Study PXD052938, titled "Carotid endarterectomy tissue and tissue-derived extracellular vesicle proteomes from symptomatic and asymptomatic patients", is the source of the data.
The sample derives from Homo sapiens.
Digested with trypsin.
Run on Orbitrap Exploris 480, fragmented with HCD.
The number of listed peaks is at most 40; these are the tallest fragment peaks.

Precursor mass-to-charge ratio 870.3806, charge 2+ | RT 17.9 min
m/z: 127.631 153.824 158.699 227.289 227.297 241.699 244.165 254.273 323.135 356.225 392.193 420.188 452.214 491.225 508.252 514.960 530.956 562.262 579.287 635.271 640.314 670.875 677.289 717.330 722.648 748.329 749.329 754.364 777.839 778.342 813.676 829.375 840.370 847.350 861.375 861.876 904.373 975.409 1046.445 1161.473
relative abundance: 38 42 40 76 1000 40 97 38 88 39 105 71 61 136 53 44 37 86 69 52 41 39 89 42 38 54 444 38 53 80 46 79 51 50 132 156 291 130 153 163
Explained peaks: 244.165: y2 +PK; 635.271: y5 +DM(ox)E; 847.350: y7 +PD; 904.373: y8 +G; 975.409: y9 +A; 1046.445: y10 +A; 1161.473: y11 +D; 749.329: y15++; 777.839: y16++ +G; 508.252: b6; 579.287: b7 +A; 840.370: y8-CH4SO; 717.330: y15-CH4SO++; 323.135: b4-NH3; 420.188: b5-NH3; 491.225: b6-NH3; 562.262: b7-NH3; 677.289: b8-NH3; 748.329: b9-NH3; 861.375: precursor-H2O++; 452.214: int. PPAAD; 778.342: y16++ M+1; 861.876: precursor-H2O++ M+1
Assignment: QGGPPAADAAGPDDM(ox)EPK - firm, 99%
Modified residues: oxidation on M15
Calculated mass: 1738.7468 Da
Mass error: -0.1 ppm
Share of listed intensity explained: 59%
Bond coverage: 10 of 17
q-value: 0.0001
Protein match: Sarcospan (SSPN, Q14714)
Residues: 13-30
Organism: Homo sapiens
Stretches of unproven order: Q1-G2, P4-A6, P12-D13, D14-E16, P17-K18